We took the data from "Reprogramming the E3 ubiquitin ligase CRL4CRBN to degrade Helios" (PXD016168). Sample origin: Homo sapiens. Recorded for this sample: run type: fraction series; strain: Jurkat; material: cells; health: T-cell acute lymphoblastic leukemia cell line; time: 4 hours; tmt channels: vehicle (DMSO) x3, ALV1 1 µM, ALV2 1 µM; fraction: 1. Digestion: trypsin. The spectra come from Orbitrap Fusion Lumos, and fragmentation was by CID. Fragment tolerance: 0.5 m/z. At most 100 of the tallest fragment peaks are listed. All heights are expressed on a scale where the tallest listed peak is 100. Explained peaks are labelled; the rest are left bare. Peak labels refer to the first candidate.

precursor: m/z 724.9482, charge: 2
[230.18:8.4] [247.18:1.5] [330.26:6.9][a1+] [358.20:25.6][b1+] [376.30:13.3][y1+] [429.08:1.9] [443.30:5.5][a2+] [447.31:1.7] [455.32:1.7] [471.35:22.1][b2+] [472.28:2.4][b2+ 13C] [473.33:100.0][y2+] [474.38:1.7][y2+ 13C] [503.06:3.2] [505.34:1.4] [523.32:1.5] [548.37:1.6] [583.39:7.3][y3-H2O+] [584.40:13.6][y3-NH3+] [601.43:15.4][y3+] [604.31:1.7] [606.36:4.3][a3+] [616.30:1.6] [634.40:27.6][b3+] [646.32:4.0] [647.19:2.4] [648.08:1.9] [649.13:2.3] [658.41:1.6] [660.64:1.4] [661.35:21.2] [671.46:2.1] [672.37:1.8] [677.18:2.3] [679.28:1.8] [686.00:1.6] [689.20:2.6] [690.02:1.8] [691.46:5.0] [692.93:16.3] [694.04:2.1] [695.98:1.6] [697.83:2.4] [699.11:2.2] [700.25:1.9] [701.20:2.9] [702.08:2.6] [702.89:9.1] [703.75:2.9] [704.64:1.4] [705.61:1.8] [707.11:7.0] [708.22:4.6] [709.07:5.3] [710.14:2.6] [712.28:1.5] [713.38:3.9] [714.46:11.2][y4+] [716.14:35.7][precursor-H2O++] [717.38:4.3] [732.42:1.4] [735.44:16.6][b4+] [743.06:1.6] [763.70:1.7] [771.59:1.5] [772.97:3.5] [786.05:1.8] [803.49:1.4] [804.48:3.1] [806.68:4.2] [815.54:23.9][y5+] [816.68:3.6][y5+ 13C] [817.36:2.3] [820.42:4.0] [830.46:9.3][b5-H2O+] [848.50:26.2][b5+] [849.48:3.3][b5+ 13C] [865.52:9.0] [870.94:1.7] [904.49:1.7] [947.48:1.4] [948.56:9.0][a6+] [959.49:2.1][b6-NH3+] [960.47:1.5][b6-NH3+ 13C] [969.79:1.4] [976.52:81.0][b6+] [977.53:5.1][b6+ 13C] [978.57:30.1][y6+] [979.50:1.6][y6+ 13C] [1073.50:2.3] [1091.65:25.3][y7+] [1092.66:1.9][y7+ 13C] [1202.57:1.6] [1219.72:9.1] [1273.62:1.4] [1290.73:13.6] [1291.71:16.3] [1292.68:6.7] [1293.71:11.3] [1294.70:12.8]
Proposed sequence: [+229.1629]-QLYTLQPK[+229.1629]
Estimated probability: 0.99
Share of listed intensity explained: 66%; Backbone bonds with an ion: 7 of 7; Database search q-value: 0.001; Taxon: Homo sapiens; Neutral mass: 1447.882 Da